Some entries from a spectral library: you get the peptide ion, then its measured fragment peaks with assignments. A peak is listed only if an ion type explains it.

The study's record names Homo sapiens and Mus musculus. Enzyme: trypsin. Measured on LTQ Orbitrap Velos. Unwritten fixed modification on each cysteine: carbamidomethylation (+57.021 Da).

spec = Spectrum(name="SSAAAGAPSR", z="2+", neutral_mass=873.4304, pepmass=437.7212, mzs=[147.076, 157.061, 175.071, 175.119, 200.103, 228.098, 246.108, 342.177, 359.203, 430.240, 487.262, 558.299, 629.336, 700.372], intensities=[24, 47, 29, 25, 15, 93, 47, 29, 24, 14, 98, 100, 57, 24], ann=["a2", "b2-H2O", "b2", "y1", "int AAG", "b3-H2O", "b3", "y3-NH3", "y3", "y4", "y5", "y6", "y7", "y8"])
Posterior probability: 0.99